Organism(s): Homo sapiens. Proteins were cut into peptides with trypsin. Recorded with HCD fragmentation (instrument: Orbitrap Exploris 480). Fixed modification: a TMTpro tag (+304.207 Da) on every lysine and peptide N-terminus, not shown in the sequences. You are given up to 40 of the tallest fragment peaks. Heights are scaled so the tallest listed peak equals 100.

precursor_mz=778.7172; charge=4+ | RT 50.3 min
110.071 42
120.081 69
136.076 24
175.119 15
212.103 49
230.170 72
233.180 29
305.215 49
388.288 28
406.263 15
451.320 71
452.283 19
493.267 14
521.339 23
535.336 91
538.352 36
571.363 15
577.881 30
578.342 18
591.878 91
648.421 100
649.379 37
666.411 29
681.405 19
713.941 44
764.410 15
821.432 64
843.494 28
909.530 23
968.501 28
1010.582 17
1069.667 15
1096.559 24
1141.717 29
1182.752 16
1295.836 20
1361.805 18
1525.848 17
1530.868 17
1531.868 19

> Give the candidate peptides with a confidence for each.
#1 FKGQILMPNIGYGSNKK (prob. 0.99)

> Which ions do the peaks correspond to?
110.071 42 ?
120.081 69 imm(F)
136.076 24 imm(Y)
175.119 15 ?
212.103 49 internal PN
230.170 72 ?
233.180 29 ?
305.215 49 cleaved tag
388.288 28 ?
406.263 15 ?
451.320 71 y1+
452.283 19 b1+
493.267 14 ?
521.339 23 ?
535.336 91 b4++
538.352 36 ?
571.363 15 y5++
577.881 30 ?
578.342 18 ?
591.878 91 b5++
648.421 100 b6++
649.379 37 ?
666.411 29 ?
681.405 19 y7++
713.941 44 b7++
764.410 15 ?
821.432 64 ?
843.494 28 y10++
909.530 23 ?
968.501 28 ?
1010.582 17 ?
1069.667 15 b4+
1096.559 24 ?
1141.717 29 y5+
1182.752 16 b5+
1295.836 20 b6+
1361.805 18 y7+
1525.848 17 ?
1530.868 17 ?
1531.868 19 ?

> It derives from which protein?
Large ribosomal subunit protein eL32 (RPL32, P62910), residues 49 to 65.

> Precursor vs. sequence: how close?
We calculate m/z 778.7178, so the error is -0.8 ppm.